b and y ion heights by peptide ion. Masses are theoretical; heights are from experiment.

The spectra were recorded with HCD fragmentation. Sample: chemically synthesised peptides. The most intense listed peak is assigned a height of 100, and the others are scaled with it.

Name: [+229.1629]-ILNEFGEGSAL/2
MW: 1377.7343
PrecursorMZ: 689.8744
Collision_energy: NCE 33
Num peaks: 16
132.102 15 y1
203.139 33 y2
290.171 4 y3
343.254 11 b1
347.193 3 y4
456.338 15 b2
476.235 2 y5
533.257 2 y6
570.381 18 b3
699.424 100 b4
846.492 74 b5
903.514 49 b6
1032.556 25 b7
1089.578 12 b8
1176.610 13 b9
1247.647 3 b10

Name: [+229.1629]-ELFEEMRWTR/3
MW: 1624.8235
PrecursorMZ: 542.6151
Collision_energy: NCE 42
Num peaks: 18
175.119 69 y1
276.167 17 y2
309.677 4 y4^2
359.213 84 b1
375.197 85 y5^2
439.719 20 y6^2
462.246 41 y3
472.297 100 b2
504.240 4 y7^2
577.774 8 y8^2
582.800 13 b7^2
619.365 51 b3
634.316 19 y9^2
726.363 7 b9^2
748.408 38 b4
877.450 20 b5
1007.473 2 y7
1008.491 3 b6

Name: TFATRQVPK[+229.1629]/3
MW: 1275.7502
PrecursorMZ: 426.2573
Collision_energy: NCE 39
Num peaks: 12
237.168 11 y2^2
249.123 9 b2
376.276 23 y1
428.782 3 y5^2
473.328 76 y2
479.306 13 y6^2
514.824 100 y7^2
572.397 4 y3
577.309 7 b5
588.359 19 y8^2
700.456 2 y4
705.368 6 b6

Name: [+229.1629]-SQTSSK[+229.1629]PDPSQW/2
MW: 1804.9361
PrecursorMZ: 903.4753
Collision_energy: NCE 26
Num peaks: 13
445.261 1 b2
517.241 8 y4
539.319 3 b6^2
546.308 1 b3
645.359 100 b8^2
729.320 4 y6
737.401 3 b10^2
801.430 14 b11^2
1077.630 5 b6
1086.578 1 y7
1260.642 1 y9
1289.710 11 b8
1361.690 1 y10

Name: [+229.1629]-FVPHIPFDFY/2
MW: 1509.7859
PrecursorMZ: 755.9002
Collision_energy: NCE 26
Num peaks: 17
329.150 2 y2
377.239 2 b1
412.255 9 b5^2
444.177 2 y3
460.781 3 b6^2
476.307 19 b2
534.316 7 b7^2
573.360 1 b3
591.245 1 y4
591.829 36 b8^2
665.363 23 b9^2
688.298 77 y5
710.419 37 b4
801.382 8 y6
823.503 100 b5
1035.493 3 y8
1182.651 2 b8

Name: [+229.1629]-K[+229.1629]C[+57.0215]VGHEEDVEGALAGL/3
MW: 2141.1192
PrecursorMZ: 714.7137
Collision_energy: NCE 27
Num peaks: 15
132.102 18 y1
189.123 29 y2
260.160 21 y3
373.245 9 y4
520.807 6 b5^2
585.329 9 b6^2
649.850 6 b7^2
707.363 24 b8^2
756.898 18 b9^2
821.419 15 b10^2
849.930 29 b11^2
885.448 100 b12^2
941.990 21 b13^2
977.509 6 b14^2
1006.020 3 b15^2

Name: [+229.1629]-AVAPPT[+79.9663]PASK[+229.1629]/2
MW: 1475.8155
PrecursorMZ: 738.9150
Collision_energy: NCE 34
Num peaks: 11
301.207 24 b1
376.276 10 y1
400.276 48 b2
463.308 11 y2
471.313 100 b3
503.762 14 y7^2
534.345 2 y3
568.366 7 b4
631.398 79 y4
1006.517 8 y7
1077.554 1 y8

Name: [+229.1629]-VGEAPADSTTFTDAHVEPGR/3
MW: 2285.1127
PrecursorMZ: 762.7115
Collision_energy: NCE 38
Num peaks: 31
175.119 14 y1
232.140 2 y2
329.193 73 y3
329.239 10 b1
347.685 15 y6^2
383.204 6 y7^2
386.260 3 b2
440.717 3 y8^2
458.236 25 y4
491.241 6 y9^2
515.303 37 b3
557.304 33 y5
564.775 5 y10^2
586.340 100 b4
615.299 3 y11^2
683.393 3 b5
694.363 20 y6
754.430 16 b6
765.400 35 y7
865.415 3 b15^2
869.457 37 b7
880.427 16 y8
956.489 14 b8
981.475 23 y9
1057.536 7 b9
1128.543 14 y10
1158.584 4 b10
1229.591 8 y11
1330.639 2 y12
1521.727 2 b13
1592.764 2 b14

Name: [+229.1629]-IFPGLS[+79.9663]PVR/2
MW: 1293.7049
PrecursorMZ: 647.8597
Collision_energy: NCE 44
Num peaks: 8
175.119 78 y1
274.187 3 y2
343.254 100 b1
371.240 49 y3
490.323 63 b2
587.375 3 b3
644.397 37 b4
757.481 7 b5

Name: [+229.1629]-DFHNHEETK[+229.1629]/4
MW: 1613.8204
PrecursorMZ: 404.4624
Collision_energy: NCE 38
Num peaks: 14
294.147 5 b5^3
315.166 18 b3^2
337.161 6 b6^3
345.197 77 b1
372.187 20 b4^2
376.276 100 y1
440.717 24 b5^2
477.323 55 y2
492.266 32 b2
505.238 14 b6^2
606.366 12 y3
629.324 25 b3
735.409 6 y4
743.367 34 b4

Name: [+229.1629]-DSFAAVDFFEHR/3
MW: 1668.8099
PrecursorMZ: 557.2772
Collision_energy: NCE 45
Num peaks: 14
175.119 39 y1
294.648 3 y4^2
312.178 43 y2
345.197 26 b1
432.229 50 b2
441.220 12 y3
579.298 87 b3
588.289 22 y4
650.335 100 b4
721.372 44 b5
735.357 24 y5
850.384 19 y6
935.467 8 b7
949.453 3 y7